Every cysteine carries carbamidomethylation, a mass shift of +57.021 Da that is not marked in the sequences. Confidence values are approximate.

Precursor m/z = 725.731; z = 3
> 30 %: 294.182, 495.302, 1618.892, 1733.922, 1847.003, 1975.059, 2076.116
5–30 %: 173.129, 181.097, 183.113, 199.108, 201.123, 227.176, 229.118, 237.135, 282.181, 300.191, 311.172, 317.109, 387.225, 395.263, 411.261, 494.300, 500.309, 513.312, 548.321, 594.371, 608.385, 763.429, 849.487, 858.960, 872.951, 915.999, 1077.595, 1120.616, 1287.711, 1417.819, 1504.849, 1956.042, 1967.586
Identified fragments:
173.129  a2
183.113  b2-18
201.123  b2
229.118  internal LD
311.172  b3-18
317.109  internal DNS
548.321  y4
849.487  y7
1077.595  y9
1287.711  y11-17
1417.819  y12
1504.849  y13
1618.892  y14
1733.922  y15
1847.003  y16
1975.059  y17
2076.116  y18
What it could be:
- VTQLDNSIARVESTLPRLY	0.99
Elemental formula: C95H159N27O31
Bonds covered: 10 of 18
Source protein: Probable fumarate hydratase, mitochondrial (fum-1, O17214)
Species: Caenorhabditis elegans
Stretches of unproven order: I8-R10, V11-E12, S13-L15, P16-Y19

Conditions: This one is from Caenorhabditis elegans. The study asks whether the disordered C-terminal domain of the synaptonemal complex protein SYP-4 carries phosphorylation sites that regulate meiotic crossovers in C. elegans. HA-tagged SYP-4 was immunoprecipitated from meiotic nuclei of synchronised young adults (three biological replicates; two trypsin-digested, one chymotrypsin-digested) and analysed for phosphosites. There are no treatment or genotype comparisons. Sample conditions: strain: syp-4::ha(ie29); gfp::cosa-1(meIs8); genotype: HA-tagged SYP-4, GFP-tagged COSA-1; material: meiotic nuclei from germline; time: young adult (48 hours after L1); medium: peptone-enriched nematode growth medium with E. coli OP50; treatment: bait: anti-HA antibody (SYP-4::HA); extract: anti-HA immunoprecipitation, in-gel digestion. The digest was prepared with chymotrypsin.